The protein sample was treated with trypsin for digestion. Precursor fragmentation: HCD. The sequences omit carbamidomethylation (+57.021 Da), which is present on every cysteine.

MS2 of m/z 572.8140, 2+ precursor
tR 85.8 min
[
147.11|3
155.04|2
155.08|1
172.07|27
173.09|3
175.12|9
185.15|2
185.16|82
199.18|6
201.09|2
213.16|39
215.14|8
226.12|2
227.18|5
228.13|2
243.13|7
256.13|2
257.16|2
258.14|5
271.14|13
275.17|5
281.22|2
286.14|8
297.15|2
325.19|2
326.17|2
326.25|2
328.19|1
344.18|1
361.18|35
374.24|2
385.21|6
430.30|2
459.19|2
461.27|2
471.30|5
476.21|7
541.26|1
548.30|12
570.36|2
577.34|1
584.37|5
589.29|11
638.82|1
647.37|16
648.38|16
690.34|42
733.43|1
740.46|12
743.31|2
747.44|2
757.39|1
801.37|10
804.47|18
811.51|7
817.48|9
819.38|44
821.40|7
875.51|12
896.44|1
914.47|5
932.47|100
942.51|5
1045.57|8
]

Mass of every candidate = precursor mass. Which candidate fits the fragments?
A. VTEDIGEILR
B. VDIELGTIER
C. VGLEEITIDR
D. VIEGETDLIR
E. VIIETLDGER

E, namely VIIETLDGER. The matched b and y ions number 2 for A, 3 for B, 2 for C, 4 for D and 9 for E.

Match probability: 99%
Ions assigned: 175.12 -> y1; 185.16 -> a2; 199.18 -> int. II-CO; 213.16 -> b2; 215.14 -> int. TL; 227.18 -> int. II; 243.13 -> int. IE; 286.14 -> y5-H2O^2+; 326.25 -> b3; 344.18 -> int. IET; 361.18 -> y3; 459.19 -> y4-NH3; 476.21 -> y4; 589.29 -> y5; 690.34 -> y6; 801.37 -> y7-H2O; 819.38 -> y7; 914.47 -> y8-H2O; 932.47 -> y8
Probable co-eluting peptide: VLDGIVSSVQK [z=2] - 147.11 -> y1; 275.17 -> y2; 328.19 -> b3; 374.24 -> y3; 385.21 -> b4; 461.27 -> y4; 548.30 -> y5; 647.37 -> y6; 817.48 -> y8